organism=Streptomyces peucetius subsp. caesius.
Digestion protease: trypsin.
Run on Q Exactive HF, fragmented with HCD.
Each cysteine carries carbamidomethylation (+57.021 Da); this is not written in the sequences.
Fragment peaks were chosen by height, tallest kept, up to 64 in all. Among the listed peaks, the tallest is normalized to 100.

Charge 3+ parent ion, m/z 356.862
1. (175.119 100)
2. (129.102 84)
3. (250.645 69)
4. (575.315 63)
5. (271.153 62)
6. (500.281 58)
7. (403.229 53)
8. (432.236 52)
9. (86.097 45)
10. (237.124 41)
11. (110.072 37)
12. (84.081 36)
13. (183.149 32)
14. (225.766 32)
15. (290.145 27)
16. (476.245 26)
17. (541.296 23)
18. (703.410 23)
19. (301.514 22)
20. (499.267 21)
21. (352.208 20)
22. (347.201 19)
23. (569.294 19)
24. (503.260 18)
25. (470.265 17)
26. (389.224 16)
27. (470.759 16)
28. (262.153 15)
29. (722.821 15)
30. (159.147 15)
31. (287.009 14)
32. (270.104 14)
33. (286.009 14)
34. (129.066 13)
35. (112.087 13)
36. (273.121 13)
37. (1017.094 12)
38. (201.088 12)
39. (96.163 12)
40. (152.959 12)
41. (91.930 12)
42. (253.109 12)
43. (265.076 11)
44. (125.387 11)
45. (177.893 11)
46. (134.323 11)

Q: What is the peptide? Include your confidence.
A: AGFRHPLDR
Confidence: confident

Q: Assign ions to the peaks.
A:
86.097,immonium L/I
110.072,immonium H
112.087,immonium R-NH3
129.066,b2
175.119,y1
250.645,y4^2
273.121,y2-NH3
290.145,y2
403.229,y3
432.236,b4
470.759,y7^2
499.267,y8^2
500.281,y4
541.296,a5
569.294,b5
Likely also present: VTYKVEATR, 3+, precursor 356.20. Ions: y3 347.201, y4 476.245, y5 575.315, y6 703.410